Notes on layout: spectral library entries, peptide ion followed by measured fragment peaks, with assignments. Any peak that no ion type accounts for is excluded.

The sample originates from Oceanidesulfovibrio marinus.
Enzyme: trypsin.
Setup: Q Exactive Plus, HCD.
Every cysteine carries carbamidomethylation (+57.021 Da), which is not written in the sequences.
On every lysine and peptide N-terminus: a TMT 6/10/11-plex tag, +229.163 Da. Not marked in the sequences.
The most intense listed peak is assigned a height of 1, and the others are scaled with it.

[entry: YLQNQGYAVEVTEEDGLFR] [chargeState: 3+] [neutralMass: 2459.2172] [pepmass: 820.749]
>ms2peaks
peak 101.071 / 0.03 <immonium Q>
peak 102.055 / 0.03 <immonium E>
peak 136.076 / 1.00 <immonium Y>
peak 143.118 / 0.09 <AV-28 internal>
peak 158.092 / 0.04 <y1-17>
peak 171.113 / 0.14 <AV internal>
peak 175.119 / 0.22 <y1>
peak 183.113 / 0.04 <VT-18 internal>
peak 193.097 / 0.08 <GY-28 internal>
peak 201.123 / 0.10 <VT internal>
peak 221.092 / 0.06 <GY internal>
peak 229.118 / 0.18 <VE internal>
peak 230.170 / 0.03 <intact tag>
peak 231.097 / 0.04 <TE internal>
peak 235.107 / 0.03 <YA internal>
peak 243.109 / 0.07 <QN internal>
peak 300.130 / 0.04 <NQG internal>
peak 300.154 / 0.07 <AVE internal>
peak 305.160 / 0.04 <y2-17>
peak 322.187 / 0.14 <y2>
peak 393.233 / 0.07 <b1>
peak 435.270 / 0.03 <y3>
peak 492.292 / 0.44 <y4>
peak 506.317 / 0.16 <b2>
peak 607.319 / 0.15 <y5>
peak 634.377 / 0.24 <b3>
peak 718.352 / 0.03 <y6-18>
peak 736.362 / 0.20 <y6>
peak 748.419 / 0.13 <b4>
peak 847.394 / 0.03 <y7-18>
peak 865.405 / 0.23 <y7>
peak 876.478 / 0.14 <b5>
peak 916.473 / 0.06 <b6-17>
peak 933.499 / 0.60 <b6>
peak 966.452 / 0.43 <y8>
peak 1065.522 / 0.28 <y9>
peak 1068.567 / 0.05 <a7>
peak 1096.562 / 0.17 <b7>
peak 1150.571 / 0.03 <b8-17>
peak 1167.600 / 0.24 <b8>
peak 1176.557 / 0.05 <y10-18>
peak 1194.564 / 0.26 <y10>
peak 1266.674 / 0.05 <b9>
peak 1293.630 / 0.13 <y11>
peak 1364.672 / 0.12 <y12>
peak 1395.715 / 0.05 <b10>
END
Certainty: firm

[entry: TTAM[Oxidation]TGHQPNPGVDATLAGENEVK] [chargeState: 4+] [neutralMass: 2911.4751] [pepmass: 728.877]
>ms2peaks
peak 102.055 / 0.03 <immonium E>
peak 110.071 / 0.04 <immonium H>
peak 155.081 / 0.06 <PG internal>
peak 159.076 / 0.07 <TG internal>
peak 187.071 / 0.10 <DA internal>
peak 187.143 / 0.04 <TL-28 internal>
peak 215.139 / 0.04 <TL internal>
peak 226.082 / 0.08 <EN-18 internal>
peak 226.117 / 0.03 <QP internal>
peak 230.170 / 0.18 <intact tag>
peak 244.092 / 0.15 <EN internal>
peak 254.149 / 0.04 <PGV internal>
peak 258.108 / 0.04 <AGE internal>
peak 270.108 / 0.25 <DAT-18 internal>
peak 288.118 / 0.03 <DAT internal>
peak 301.113 / 0.05 <GEN internal>
peak 369.176 / 0.34 <PGVD internal>
peak 376.275 / 1.00 <y1>
peak 430.157 / 0.06 <GENE internal>
peak 440.212 / 0.04 <PGVDA internal>
peak 473.236 / 0.05 <b7^2>
peak 475.343 / 0.82 <y2>
peak 537.265 / 0.30 <b8^2>
peak 580.271 / 0.03 <PNPGVD internal>
peak 586.375 / 0.08 <y3-18>
peak 604.386 / 0.26 <y3>
peak 642.813 / 0.90 <b10^2>
peak 700.415 / 0.03 <y4-18>
peak 701.404 / 0.07 <y4-17>
peak 711.334 / 0.03 <b12-17^2>
peak 718.429 / 0.38 <y4>
peak 719.850 / 0.45 <b12^2>
peak 769.384 / 0.58 <b13^2>
peak 826.898 / 0.38 <b14^2>
peak 847.473 / 0.12 <y5>
peak 862.416 / 0.25 <b15^2>
peak 886.484 / 0.05 <y6-18>
peak 887.467 / 0.17 <y6-17>
peak 903.935 / 0.71 <b16-18^2>
peak 904.497 / 0.29 <y6>
peak 912.940 / 0.25 <b16^2>
peak 945.467 / 0.07 <b7>
peak 958.505 / 0.08 <y7-17>
peak 960.480 / 0.06 <b17-18^2>
peak 960.975 / 0.08 <b17-17^2>
peak 969.485 / 0.05 <b17^2>
peak 975.531 / 0.26 <y7>
peak 1005.003 / 0.06 <b18^2>
peak 1009.527 / 0.05 <b8-64>
peak 1073.522 / 0.19 <b8>
peak 1088.611 / 0.04 <y8>
peak 1284.617 / 0.08 <b10>
END
Certainty: firm